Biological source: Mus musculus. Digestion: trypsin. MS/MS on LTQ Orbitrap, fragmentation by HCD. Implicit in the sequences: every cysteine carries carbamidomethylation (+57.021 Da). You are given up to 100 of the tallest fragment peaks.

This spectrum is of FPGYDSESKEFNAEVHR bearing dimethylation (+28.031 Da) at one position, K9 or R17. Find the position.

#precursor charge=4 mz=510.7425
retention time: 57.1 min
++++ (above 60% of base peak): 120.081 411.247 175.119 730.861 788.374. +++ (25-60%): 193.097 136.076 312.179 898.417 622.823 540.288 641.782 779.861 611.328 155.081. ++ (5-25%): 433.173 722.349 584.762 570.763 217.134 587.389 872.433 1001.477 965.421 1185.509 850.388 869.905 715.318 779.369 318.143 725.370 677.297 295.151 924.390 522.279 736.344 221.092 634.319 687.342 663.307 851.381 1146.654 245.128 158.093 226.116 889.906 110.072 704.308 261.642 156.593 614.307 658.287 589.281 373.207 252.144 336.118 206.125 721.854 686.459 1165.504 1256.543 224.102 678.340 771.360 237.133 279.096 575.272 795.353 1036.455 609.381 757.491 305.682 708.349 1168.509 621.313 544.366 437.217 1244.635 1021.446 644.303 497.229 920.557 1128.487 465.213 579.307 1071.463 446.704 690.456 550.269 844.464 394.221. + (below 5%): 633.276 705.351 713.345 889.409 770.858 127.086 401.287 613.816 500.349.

Evidence: y1 at 175.119, y2 at 312.179 and y3 at 411.247. Fits K9. Does not fit R17. The modification resides on K9; written in full, FPGYDSESK[+28.0313]EFNAEVHR.

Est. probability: 90%
Explained peaks:
mz,ion
120.081,imm F
411.247,y3
175.119,y1
730.861,y12++
788.374,y13++
193.097,internal GY-CO
136.076,imm Y
312.179,y2
898.417,y15++
622.823,y10++
540.288,y4
779.861,y13-NH3++
611.328,y5
155.081,internal PG
433.173,internal PGYD
722.349,y12-NH3++
584.762,b10++
217.134,a2
872.433,y7
1001.477,y8
869.905,y14++
715.318,b12++
779.369,y13-H2O++
318.143,internal PGY
725.370,y6
295.151,y2-NH3
522.279,y4-H2O
221.092,internal GY
687.342,y11++
245.128,b2
158.093,y1-NH3
889.906,y15-NH3++
110.072,imm H
261.642,y4-H2O++
156.593,y2++
614.307,y10-NH3++
373.207,internal ESK[+28.0313]
336.118,internal GYD
206.125,y3++
721.854,y12-H2O++
678.340,y11-H2O++
237.133,internal VH
279.096,internal YD
708.349,y6-NH3
1168.509,b10
437.217,a4
1244.635,y10
465.213,b4
579.307,y9++
394.221,y3-NH3
889.409,y15-H2O++
127.086,internal PG-CO
613.816,y10-H2O++